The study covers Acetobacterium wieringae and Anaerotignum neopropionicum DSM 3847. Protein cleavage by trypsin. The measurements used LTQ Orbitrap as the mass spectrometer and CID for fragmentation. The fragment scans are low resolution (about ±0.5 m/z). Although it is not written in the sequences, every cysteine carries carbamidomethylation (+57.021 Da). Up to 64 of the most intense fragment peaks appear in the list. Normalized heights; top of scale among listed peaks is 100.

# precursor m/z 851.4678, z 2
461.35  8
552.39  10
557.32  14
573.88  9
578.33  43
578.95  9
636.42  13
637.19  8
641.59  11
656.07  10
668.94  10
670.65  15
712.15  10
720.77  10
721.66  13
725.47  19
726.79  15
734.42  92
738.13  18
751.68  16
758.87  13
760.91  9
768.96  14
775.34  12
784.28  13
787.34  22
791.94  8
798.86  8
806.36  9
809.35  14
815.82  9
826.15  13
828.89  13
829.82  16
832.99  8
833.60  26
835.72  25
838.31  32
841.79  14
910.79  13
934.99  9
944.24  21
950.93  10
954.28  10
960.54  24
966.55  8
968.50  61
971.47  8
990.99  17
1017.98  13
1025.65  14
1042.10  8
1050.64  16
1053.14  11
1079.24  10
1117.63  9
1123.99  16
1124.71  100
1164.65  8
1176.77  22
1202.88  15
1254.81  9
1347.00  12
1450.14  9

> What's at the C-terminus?
F (phenylalanine).

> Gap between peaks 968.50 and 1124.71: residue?
Measured gap 156.21 versus residue mass 156.10: a match to arginine (R).

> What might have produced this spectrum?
{"NIQGITDLIRPDISF": 0.99}

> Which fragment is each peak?
578.33 [y5+]; 734.42 [y6+]; 960.54 [y8+]; 1176.77 [y10+]; 738.13 [y13++]; 968.50 [b9+]; 1124.71 [b10+]; 725.47 [b7-NH3+ or b13++]

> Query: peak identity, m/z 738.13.
That peak, m/z 738.13, is y13++: the last 13 residues (QGITDLIRPDISF), charge 2+.